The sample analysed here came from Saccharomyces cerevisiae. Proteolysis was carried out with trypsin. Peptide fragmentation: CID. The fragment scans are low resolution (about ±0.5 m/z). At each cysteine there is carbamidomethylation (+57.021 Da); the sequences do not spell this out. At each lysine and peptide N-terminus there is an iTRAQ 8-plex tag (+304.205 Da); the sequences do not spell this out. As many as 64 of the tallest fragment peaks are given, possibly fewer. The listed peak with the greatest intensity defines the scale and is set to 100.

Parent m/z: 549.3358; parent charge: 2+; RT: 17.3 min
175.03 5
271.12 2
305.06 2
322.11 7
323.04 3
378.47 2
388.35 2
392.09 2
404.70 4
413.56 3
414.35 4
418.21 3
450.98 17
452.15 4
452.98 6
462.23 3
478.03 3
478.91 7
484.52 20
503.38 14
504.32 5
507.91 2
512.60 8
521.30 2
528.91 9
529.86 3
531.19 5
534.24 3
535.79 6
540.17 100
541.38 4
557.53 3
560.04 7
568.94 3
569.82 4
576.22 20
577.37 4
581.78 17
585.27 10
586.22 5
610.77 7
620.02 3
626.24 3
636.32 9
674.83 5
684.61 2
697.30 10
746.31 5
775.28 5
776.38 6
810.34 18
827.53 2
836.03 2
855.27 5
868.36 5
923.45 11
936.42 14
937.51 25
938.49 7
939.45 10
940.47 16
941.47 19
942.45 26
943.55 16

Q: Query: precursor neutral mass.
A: M = (m/z − 1.00728) × 2 = 1096.657 Da.

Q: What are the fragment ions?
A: 540.17 (prec-H2O 2+); 810.34 (b5); 923.45 (b6); 697.30 (b4); 175.03 (y1); 626.24 (b3); 392.09 (b1); 271.12 (y2-NH3)

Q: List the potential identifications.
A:
  SSFALLR 95%